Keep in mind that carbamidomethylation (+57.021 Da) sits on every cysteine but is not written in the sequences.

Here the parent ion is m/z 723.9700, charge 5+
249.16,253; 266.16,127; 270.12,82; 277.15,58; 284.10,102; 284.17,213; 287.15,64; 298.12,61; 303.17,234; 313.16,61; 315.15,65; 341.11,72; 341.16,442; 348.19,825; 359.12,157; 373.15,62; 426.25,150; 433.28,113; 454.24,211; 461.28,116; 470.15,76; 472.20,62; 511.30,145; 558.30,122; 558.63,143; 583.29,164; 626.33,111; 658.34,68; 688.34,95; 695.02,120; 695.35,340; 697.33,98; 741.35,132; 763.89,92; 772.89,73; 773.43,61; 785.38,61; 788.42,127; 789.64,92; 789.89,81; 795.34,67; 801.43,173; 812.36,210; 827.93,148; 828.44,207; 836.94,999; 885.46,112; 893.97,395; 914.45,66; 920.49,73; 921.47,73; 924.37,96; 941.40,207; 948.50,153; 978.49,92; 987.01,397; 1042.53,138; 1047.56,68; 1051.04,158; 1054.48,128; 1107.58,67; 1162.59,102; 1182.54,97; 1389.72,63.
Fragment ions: 284.17 y2 +HK, 511.30 y4 +VQ, 626.33 y5 +D, 741.35 y6 +D, 788.42 y13++, 836.94 y14++ +P, 558.30 y14+++, 893.97 y15++ +N, 987.01 y16++ +W, 658.34 y16+++, 1051.04 y17++ +Q, 1107.58 y18++ +I, 348.19 b3 +ALY, 461.28 b4 +I, 801.43 b7 +PGW, 266.16 y2-H2O, 827.93 y14-H2O++, 828.44 y14-NH3++, 885.46 y15-NH3++, 978.49 y16-NH3++, 1042.53 y17-NH3++, 433.28 a4, 249.16 int LY-CO, 277.15 int LY, 287.15 int QW-CO, 315.15 int QW, 341.11 int END-H2O, 341.16 int PGW, 359.12 int END, 454.24 int IPGW, 472.20 int IEND, 697.33 int PGWIEN, 558.63 y14+++ iso1
Candidates:
- ALYIPGWIENDEIQWNPPRPEINKDDVQHK isolated at M+1: 0.90
Bond coverage: 13 of 29 | Organism: Homo sapiens | Observed mass: 3614.814 Da (M+1 peak)

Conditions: organism=Homo sapiens. Sample details: material: colon mucosa biopsy (sigmoid); clinical group: healthy control; method: nanoLC C18, Q Exactive Plus, positive DDA, label-free. Fragmentation = HCD.